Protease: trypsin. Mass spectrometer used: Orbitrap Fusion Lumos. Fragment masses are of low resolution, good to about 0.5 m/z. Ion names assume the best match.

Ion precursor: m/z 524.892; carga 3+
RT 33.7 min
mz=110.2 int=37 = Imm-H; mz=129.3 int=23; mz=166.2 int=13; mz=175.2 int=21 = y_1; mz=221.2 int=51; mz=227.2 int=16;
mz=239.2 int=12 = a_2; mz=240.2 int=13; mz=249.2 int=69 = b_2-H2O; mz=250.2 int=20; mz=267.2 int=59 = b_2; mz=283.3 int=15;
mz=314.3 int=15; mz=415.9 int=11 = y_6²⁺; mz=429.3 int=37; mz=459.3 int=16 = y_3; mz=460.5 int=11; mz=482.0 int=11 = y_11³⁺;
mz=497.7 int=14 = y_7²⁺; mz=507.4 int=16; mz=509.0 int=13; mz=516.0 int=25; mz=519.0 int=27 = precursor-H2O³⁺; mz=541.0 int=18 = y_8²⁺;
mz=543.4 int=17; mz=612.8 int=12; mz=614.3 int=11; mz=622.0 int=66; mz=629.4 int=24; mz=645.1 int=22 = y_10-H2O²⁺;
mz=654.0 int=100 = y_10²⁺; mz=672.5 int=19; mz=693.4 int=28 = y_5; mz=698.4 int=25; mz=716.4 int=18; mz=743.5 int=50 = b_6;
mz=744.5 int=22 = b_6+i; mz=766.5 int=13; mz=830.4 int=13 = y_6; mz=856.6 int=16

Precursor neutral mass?
M = (m/z − 1.00728) × 3 = 1571.654 Da.

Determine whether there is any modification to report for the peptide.
Yes, the peptide is modified: oxidation on M10.

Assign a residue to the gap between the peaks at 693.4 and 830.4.
The residue mass of histidine (H) is 137.1, which matches the gap of 137.0.

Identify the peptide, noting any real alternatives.
EHPESYHSFM[Oxidation]HR - 0.99

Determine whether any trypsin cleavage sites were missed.
Zero missed sites.

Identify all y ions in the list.
y1, y3, y5, y6, y7, y8, y10 and y11.

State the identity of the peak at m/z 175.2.
m/z 175.2 represents y_1, namely the last residue (R), charge 1+.